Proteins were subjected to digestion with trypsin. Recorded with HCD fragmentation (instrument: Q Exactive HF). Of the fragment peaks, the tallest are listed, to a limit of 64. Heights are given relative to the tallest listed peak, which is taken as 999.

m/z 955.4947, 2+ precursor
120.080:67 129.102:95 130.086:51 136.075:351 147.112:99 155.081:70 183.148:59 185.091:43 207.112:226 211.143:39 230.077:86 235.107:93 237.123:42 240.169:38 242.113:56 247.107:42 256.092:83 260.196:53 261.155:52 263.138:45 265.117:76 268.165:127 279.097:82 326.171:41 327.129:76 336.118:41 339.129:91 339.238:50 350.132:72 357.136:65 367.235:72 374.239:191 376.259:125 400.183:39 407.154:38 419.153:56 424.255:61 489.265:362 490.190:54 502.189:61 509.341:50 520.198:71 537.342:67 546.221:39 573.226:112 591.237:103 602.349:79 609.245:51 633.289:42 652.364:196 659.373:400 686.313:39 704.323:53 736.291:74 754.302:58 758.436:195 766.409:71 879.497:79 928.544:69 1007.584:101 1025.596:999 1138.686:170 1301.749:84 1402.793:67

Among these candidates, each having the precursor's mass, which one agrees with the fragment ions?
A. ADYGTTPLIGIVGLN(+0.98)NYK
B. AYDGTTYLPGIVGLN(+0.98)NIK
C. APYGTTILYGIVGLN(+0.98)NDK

Option B.

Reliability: firm
Interpreted peaks: 129.102 is y1-H2O, 130.086 is y1-NH3, 136.075 is Imm-Y, 147.112 is y1, 155.081 is internal-PG, 183.148 is internal-LP-CO, 207.112 is a2, 211.143 is internal-LP, 230.077 is internal-N(+0.98)N, 235.107 is b2, 237.123 is internal-TY-CO, 247.107 is internal-TY-H2O, 260.196 is y2, 265.117 is internal-TY, 268.165 is internal-LPG, 279.097 is internal-YD, 336.118 is internal-YDG, 350.132 is b3, 367.235 is internal-PGIV, 374.239 is y3, 400.183 is internal-GLN(+0.98)N, 407.154 is b4, 424.255 is internal-PGIVG, 489.265 is y4, 490.190 is b5-H2O, 591.237 is b6-H2O, 602.349 is y5, 609.245 is b6, 659.373 is y6, 754.302 is b7-H2O, 758.436 is y7, 928.544 is y9, 1025.596 is y10, 1138.686 is y11, 1301.749 is y12, 1402.793 is y13